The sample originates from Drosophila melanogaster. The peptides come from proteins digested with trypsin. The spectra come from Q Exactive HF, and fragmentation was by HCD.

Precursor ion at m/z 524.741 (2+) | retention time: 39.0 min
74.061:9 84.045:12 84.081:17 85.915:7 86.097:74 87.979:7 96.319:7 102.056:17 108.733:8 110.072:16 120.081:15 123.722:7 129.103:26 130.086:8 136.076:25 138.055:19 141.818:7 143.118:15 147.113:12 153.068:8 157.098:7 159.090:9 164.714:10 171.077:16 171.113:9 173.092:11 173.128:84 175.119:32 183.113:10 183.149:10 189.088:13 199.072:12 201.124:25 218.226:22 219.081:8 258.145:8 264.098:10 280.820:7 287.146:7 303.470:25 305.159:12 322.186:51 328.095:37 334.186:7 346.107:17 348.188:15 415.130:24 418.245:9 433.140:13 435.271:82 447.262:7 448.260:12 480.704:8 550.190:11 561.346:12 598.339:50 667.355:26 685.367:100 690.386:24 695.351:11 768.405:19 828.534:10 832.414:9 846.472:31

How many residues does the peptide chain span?
It contains 8 residues.

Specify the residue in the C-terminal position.
Arginine, R.

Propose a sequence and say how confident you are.
ESM(ox)SYLFR
Conf.: 99%

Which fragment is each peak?
84.045  E-H2O immonium
86.097  L/I immonium
102.056  a1
120.081  F immonium
136.076  Y immonium
175.119  y1
189.088  a2
199.072  b2-H2O
305.159  y2-NH3
322.186  y2
334.186  y5-H2O++
346.107  b3-H2O
418.245  y3-NH3
433.140  b4-H2O
435.271  y3
598.339  y4
667.355  y5-H2O
685.367  y5
768.405  y6-CH4SO
832.414  y6

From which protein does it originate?
GH23275p (Dmel\CG2246, Q9VA53), residues 393 to 400.